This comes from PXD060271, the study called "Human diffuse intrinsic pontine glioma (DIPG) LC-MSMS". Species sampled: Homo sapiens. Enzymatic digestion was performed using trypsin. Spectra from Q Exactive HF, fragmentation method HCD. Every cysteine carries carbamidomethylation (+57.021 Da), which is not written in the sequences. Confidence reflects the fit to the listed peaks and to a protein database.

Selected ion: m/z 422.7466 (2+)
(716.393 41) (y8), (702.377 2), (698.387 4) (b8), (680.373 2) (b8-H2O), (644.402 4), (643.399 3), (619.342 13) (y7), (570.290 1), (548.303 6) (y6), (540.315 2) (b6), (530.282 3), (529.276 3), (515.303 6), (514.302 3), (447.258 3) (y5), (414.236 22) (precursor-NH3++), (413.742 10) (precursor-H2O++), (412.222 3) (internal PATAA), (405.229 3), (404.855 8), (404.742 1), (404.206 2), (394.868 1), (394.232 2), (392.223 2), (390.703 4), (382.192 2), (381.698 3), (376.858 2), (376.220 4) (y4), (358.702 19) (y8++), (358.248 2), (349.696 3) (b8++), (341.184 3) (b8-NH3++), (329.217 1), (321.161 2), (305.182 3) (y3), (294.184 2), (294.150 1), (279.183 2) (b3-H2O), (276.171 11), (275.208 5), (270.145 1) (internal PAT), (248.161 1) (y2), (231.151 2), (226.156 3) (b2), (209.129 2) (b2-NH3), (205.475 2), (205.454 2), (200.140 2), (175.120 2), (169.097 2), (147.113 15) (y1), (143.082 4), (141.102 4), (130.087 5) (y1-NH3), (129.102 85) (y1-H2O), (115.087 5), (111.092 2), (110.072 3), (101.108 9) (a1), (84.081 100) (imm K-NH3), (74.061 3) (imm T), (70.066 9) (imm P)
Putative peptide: KPATAAGTK (99%)
Modified residues: none; Chemical formula: C36H65N11O12; Calculated monoisotopic mass: 843.4814 Da; Precursor error: -3.3 ppm; Intensity explained: 77%; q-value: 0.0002; Order taken from the database: none